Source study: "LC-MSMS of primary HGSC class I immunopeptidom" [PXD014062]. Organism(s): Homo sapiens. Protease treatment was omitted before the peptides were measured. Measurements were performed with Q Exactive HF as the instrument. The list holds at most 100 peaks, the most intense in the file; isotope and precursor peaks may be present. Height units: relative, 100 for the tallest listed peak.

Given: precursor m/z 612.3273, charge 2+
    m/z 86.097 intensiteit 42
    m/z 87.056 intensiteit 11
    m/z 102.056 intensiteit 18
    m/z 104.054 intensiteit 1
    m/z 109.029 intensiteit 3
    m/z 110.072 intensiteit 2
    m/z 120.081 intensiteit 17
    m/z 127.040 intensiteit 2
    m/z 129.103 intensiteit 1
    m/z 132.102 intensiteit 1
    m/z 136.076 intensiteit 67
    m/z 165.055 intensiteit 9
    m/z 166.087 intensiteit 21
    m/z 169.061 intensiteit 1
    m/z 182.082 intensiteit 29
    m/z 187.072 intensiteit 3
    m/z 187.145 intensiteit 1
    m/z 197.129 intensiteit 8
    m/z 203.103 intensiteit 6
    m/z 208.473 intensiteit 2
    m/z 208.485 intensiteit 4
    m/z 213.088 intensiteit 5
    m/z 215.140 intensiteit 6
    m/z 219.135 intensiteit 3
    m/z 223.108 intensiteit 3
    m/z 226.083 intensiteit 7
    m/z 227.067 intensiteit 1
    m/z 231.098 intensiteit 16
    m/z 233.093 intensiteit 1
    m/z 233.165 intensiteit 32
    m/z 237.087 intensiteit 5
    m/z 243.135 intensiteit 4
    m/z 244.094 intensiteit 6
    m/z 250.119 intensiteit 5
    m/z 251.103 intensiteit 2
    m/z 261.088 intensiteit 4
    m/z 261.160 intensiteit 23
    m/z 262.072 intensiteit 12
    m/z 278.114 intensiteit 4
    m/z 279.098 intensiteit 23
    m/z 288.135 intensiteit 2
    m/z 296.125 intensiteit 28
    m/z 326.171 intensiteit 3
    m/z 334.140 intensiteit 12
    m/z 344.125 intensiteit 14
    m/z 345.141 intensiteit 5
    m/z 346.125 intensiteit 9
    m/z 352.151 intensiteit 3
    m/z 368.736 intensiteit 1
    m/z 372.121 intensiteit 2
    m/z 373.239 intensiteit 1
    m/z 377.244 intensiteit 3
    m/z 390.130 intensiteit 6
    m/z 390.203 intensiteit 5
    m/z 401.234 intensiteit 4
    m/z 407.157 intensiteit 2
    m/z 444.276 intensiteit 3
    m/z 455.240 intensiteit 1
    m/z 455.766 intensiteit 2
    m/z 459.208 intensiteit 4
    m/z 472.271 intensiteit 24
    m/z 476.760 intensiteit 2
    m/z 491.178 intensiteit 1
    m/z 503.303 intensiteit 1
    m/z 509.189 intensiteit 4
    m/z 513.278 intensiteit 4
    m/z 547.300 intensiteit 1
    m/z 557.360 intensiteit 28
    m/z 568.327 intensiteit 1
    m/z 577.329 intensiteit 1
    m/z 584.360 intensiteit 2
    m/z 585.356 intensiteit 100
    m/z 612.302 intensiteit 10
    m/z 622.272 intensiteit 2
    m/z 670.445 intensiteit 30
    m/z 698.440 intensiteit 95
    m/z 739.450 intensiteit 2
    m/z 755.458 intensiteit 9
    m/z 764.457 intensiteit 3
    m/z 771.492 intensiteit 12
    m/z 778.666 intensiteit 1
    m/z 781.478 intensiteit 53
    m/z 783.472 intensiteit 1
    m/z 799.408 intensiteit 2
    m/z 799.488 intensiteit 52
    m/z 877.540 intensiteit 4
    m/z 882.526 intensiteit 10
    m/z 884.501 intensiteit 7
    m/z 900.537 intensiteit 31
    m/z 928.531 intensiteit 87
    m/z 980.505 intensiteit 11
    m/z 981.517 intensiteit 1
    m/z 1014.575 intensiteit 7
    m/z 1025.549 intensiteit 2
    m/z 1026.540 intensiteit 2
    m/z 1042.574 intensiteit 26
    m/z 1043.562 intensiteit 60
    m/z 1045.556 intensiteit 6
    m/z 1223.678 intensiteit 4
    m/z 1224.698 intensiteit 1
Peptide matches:
1) RMIAILTENY [99%]
Modified residues: none; Calculated mass: 1222.6380 Da; Precursor error: +1.7 ppm; Intensity explained: 70%; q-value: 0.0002; From protein: Threonine--tRNA ligase 1, cytoplasmic (TARS1, P26639); Protein's organism: Homo sapiens; Observed mass: 1222.640 Da
Matched peaks:
mz,ion
86.097,immonium L/I
87.056,immonium N
102.056,immonium E
104.054,immonium M
136.076,immonium Y
182.082,y1
187.145,LT-28 internal
197.129,LT-18 internal
203.103,TE-28 internal
213.088,TE-18 internal
215.140,LT internal
226.083,EN-18 internal
231.098,TE internal
244.094,EN internal
278.114,y2-18
279.098,y2-17
296.125,y2
345.141,TEN internal
373.239,a3
401.234,b3
407.157,y3-18
444.276,a4
455.240,b4-17
455.766,b8-18^2
472.271,b4
509.189,y4-17
513.278,b9-17^2
557.360,a5
568.327,b5-17
585.356,b5
622.272,y5-17
670.445,a6
698.440,b6
771.492,a7
781.478,b7-18
799.488,b7
900.537,a8
928.531,b8
1014.575,a9
1025.549,b9-17
1042.574,b9